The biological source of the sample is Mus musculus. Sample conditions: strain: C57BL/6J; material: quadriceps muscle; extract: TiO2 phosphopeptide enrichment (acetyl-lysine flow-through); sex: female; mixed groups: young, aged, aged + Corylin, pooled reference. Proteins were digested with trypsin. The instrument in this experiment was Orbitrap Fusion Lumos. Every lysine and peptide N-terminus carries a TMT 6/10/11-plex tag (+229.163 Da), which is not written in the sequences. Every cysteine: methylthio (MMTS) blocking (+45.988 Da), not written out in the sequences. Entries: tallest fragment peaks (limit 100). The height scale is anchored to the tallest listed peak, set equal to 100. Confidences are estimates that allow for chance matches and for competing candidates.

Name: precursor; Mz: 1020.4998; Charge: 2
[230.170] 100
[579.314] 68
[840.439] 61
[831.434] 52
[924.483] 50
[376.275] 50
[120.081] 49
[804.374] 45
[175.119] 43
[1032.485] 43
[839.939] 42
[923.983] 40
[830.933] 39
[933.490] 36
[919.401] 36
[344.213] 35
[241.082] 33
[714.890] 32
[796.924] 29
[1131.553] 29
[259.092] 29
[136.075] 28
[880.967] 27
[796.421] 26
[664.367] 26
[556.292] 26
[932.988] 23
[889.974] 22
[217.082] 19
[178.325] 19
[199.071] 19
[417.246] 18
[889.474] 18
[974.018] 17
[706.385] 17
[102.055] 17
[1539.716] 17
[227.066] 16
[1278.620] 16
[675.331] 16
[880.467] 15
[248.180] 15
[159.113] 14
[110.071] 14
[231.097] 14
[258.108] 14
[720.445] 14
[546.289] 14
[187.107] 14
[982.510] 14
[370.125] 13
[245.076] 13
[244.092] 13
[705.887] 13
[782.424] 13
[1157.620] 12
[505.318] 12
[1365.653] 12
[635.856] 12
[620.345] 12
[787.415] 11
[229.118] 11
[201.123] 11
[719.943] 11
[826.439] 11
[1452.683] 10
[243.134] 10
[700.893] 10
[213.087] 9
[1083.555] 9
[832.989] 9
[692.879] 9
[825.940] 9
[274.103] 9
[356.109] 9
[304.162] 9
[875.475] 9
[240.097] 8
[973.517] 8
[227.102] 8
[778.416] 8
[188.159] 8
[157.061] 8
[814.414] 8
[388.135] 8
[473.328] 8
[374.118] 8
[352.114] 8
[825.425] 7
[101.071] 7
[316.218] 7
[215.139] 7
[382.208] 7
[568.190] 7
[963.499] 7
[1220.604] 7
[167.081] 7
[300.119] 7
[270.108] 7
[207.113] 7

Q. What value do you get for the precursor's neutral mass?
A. Subtract 1.00728 from the m/z and multiply the result by 2: 2038.985 Da.

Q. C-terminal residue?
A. Residue: arginine (R).

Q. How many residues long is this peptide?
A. 16 residues long.

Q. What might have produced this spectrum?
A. DGVSSSFVLDEEELER
Confidence: very high

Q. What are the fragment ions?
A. 175.119 [y1 +R]; 304.162 [y2 +E]; 417.246 [y3 +L]; 546.289 [y4 +E]; 675.331 [y5 +E]; 804.374 [y6 +E]; 919.401 [y7 +D]; 1032.485 [y8 +L]; 1131.553 [y9 +V]; 1278.620 [y10 +F]; 1452.683 [y12 +SS]; 1539.716 [y13 +S]; 102.055 [immonium E]; 120.081 [immonium F]; 230.170 [whole tag]